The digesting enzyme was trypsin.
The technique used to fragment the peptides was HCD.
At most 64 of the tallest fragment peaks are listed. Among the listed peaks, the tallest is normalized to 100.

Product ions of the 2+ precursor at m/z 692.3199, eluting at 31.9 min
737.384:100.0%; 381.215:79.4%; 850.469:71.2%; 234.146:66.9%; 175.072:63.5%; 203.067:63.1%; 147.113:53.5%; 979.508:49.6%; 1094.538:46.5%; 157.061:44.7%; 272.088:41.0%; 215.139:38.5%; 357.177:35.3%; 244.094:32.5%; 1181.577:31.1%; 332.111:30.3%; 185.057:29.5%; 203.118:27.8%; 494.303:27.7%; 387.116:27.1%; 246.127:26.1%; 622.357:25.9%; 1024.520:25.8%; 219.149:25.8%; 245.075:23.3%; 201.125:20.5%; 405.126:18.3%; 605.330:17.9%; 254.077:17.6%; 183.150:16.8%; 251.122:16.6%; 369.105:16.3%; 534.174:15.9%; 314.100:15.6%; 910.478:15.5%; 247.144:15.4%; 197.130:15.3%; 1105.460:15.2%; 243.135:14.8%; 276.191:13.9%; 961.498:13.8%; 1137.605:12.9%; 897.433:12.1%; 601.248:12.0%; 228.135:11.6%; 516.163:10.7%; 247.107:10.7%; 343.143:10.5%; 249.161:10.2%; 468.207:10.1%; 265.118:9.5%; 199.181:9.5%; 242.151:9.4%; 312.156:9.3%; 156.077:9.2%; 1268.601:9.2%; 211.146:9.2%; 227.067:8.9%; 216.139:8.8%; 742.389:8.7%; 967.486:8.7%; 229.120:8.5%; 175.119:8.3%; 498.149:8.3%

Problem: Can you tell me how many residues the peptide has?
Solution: Peptide length = 12 residues.

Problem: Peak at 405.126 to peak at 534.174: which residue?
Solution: The spacing of 129.048 matches glutamate (E), whose residue mass is 129.043.

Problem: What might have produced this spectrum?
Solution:
#1 N[Deamidated]SSDEIDQIFSK (99%)

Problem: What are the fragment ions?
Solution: 737.384 y6; 381.215 y3; 850.469 y7; 234.146 y2; 175.072 a2; 203.067 b2; 147.113 y1; 979.508 y8; 1094.538 y9; 272.088 b3-H2O; 215.139 internal EI-CO; 357.177 internal IDQ; 244.094 internal DQ; 1181.577 y10; 332.111 internal SDE; 185.057 b2-H2O; 494.303 y4; 387.116 b4-H2O; 622.357 y5; 245.075 internal DE; 201.125 internal ID-CO; 405.126 b4; 605.330 y5-NH3; 534.174 b5; 314.100 internal SDE-H2O; 243.135 internal EI; 961.498 y8-H2O; 516.163 b5-H2O; 242.151 internal QI; 1268.601 y11; 227.067 internal DE-H2O; 229.120 internal ID

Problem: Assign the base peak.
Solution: m/z: 737.384 | Ion: y6 | Description: the last 6 residues (DQIFSK), charge 1+

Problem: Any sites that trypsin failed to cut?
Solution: No missed cleavages.